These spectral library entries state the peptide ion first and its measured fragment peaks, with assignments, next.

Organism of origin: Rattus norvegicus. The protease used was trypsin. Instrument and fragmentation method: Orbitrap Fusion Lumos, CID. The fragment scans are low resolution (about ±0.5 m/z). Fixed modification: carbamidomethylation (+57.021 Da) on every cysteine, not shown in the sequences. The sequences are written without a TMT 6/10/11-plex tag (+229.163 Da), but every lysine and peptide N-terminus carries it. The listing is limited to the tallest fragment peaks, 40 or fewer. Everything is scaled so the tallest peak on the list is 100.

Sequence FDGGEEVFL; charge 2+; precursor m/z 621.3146
230.17 24
279.19 17 y(2)
301.22 11
329.24 25
359.15 9
376.19 16
377.17 5
437.10 9
440.17 8
456.26 7
463.24 26
464.28 12
482.21 26
492.30 47 b(2)
493.54 10
508.25 9
534.34 21
550.12 8
555.73 80
556.98 6
564.80 11
568.79 13
577.51 15
578.50 10
585.35 8
586.26 6
591.30 9
593.25 85
599.60 5
603.24 46
604.22 15
607.24 7
609.42 6
612.32 100 prec-H2O 2+
864.43 6 b(6)
865.79 6
872.50 13
873.46 14
963.44 50 b(7)
986.63 9
Posterior probability: 98%